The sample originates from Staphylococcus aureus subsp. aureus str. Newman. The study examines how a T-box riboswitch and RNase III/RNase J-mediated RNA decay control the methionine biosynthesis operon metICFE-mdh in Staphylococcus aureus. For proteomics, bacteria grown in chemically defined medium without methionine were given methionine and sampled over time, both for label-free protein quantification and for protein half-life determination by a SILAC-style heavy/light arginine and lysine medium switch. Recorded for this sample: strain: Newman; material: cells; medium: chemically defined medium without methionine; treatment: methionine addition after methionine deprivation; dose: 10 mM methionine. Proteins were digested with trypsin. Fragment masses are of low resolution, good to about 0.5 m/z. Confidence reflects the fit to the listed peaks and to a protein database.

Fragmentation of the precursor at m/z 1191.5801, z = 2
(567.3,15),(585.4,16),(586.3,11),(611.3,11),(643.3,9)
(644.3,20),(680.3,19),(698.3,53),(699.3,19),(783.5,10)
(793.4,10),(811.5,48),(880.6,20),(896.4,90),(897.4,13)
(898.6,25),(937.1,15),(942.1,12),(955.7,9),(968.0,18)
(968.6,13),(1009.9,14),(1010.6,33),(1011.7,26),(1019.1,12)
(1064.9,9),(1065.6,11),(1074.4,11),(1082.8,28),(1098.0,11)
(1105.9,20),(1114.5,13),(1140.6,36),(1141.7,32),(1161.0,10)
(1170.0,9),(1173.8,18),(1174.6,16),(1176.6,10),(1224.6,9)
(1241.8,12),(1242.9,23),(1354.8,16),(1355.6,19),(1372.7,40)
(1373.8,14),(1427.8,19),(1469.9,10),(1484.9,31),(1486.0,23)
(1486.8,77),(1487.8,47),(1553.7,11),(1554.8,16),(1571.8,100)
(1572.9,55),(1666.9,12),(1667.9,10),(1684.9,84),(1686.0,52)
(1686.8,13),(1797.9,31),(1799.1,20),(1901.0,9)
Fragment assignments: y5 (611.3), y8 (896.4), y9 (1010.6), y13 (1427.8), y14 (1484.9), y15 (1571.8), y16 (1684.9), y17 (1797.9), y18++ (968.0), y21++ (1082.8), b6 (585.4), b7 (698.3), b8 (811.5), b9 (898.6), b12 (1140.6), b13 (1241.8), b14 (1372.7), b15 (1486.8), b19 (1901.0), y15-NH3 (1554.8), y16-H2O (1666.9), b6-H2O (567.3), b7-H2O (680.3), b8-H2O (793.4), b9-H2O (880.6), b13-NH3 (1224.6), b14-H2O (1354.8), b14-NH3 (1355.6), a8 (783.5), b7 M+1 (699.3), y8 M+1 (897.4), y9 M+1 (1011.7), b14 M+1 (1373.8), y14 M+1 (1486.0), b15 M+1 (1487.8), y15 M+1 (1572.9), y16 M+1 (1686.0), y17 M+1 (1799.1)
Plausible peptides:
1) SMGATHIISGGQTMNPSTEDIVK[+8.0142]	secure, 99%
PTMs: a heavy SILAC label on K23
Chemical formula: C92[13C]6H164N26[15N]2O36S2
Error: +0.4 ppm
Explained intensity: 77%
Bond coverage: 13 of 22
Organism: Staphylococcus aureus
Observed mass: 2381.146 Da
Stretches of unproven order: S1-M2, G3-T5, G11-Q12, P16-T18, D20-K23